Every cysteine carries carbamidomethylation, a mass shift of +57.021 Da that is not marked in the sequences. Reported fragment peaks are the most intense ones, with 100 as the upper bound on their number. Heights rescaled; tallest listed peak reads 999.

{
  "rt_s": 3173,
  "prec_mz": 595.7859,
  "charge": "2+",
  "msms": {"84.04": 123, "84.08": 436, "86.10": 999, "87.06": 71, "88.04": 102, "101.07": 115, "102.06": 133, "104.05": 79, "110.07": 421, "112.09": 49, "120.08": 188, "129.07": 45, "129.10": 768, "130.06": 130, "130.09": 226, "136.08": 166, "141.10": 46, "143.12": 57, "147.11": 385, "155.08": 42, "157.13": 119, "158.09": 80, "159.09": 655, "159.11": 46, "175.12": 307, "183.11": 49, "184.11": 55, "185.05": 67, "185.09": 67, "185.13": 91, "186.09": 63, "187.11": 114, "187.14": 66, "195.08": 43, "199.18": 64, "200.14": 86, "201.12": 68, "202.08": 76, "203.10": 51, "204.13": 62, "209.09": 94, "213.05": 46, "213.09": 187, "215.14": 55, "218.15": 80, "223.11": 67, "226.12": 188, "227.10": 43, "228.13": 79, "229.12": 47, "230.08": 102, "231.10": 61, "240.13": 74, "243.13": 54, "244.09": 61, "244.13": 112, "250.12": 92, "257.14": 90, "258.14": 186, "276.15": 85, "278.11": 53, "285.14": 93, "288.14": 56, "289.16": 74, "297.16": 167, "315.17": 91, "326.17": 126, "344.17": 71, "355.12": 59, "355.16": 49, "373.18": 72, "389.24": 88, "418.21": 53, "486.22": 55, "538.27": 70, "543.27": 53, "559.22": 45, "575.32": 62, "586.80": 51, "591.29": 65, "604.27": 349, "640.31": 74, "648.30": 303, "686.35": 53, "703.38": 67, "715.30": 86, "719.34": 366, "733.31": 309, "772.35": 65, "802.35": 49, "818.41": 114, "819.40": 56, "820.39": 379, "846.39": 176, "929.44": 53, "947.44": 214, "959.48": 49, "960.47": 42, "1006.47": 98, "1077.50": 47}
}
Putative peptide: DKEDQWLEK
Posterior probability: 99%
PTMs: none
Elemental formula: C52H79N13O19
Calculated monoisotopic mass: 1189.5615 Da
Error: -3.6 ppm
Cleavages seen: 8 of 8
Protein's organism: Mus musculus
Measured neutral mass: 1189.557 Da
Order not shown by the fragments: none
Interpreted peaks:
86.10,Imm-L/I
129.10,y1-H2O
159.09,Imm-W
84.08,Imm-K-NH3
147.11,y1
130.09,y1-NH3
947.44,y7
226.12,b2-H2O
258.14,y2-H2O
102.06,Imm-E
84.04,Imm-E-H2O
101.07,Imm-Q
818.41,y6
244.13,b2
88.04,a1
389.24,y3
276.15,y2
373.18,b3
538.27,y8++
703.38,y5
575.32,y4
929.44,y7-H2O
686.35,y5-NH3
355.16,b3-H2O
559.22,internal EDQW
227.10,b2-NH3

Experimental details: The analysed material came from Mus musculus. Conditions of this sample: genotype: wild type. The proteins had been digested by trypsin. The mass spectrometer used was Q Exactive Plus, with HCD as the fragmentation method.